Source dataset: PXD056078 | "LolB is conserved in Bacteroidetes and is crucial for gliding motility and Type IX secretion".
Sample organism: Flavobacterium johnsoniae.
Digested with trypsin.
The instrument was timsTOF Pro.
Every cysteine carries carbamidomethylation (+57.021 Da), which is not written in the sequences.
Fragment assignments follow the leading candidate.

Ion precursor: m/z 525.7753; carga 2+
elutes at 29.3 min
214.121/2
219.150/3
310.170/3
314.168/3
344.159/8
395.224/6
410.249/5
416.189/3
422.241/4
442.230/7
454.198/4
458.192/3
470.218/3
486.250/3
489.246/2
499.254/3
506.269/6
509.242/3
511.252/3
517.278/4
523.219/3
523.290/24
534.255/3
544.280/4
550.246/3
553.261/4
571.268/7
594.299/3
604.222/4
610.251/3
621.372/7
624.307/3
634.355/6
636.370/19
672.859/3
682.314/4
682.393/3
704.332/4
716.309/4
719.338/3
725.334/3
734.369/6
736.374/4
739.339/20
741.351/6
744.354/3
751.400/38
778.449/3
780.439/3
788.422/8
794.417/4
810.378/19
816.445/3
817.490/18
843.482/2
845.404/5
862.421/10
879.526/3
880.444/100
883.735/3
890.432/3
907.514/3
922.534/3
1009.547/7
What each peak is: {"internal-NV": 214.121, "internal-DINV": 442.230, "y4-NH3": 506.269, "y4": 523.290, "b6-H2O": 624.307, "y5": 636.370, "y6-NH3": 734.369, "y6": 751.400, "y7-H2O": 862.421, "y7": 880.444}
Possible peptides:
1. GIEDINVYK (confidence 99%)
Modified residues: none
Formula: C47H75N11O16
Calculated monoisotopic mass: 1049.5393 Da
Explained intensity: 46%
Cleavages seen: 4 of 8
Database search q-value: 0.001
Precursor neutral mass: 1049.536 Da
Residues the ladder does not order: G1-I2, N6-K9